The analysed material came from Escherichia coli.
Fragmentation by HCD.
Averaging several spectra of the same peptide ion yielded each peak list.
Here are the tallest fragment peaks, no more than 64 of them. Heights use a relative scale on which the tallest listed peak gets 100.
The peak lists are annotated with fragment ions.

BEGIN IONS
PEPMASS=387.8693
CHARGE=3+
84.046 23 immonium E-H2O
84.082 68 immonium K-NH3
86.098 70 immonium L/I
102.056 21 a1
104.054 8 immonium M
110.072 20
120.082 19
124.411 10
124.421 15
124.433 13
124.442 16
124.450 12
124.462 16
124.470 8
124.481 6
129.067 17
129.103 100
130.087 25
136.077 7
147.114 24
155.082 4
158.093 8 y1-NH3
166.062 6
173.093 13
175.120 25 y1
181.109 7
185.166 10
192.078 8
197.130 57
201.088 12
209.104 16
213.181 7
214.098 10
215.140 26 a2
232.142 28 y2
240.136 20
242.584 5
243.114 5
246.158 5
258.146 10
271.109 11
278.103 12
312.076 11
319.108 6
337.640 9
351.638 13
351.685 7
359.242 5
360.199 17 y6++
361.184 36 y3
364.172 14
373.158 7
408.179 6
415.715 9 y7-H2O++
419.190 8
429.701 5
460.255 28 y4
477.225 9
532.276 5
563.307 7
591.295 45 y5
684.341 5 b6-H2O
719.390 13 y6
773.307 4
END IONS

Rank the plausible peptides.
#1 EIAEKMVEGR | 99%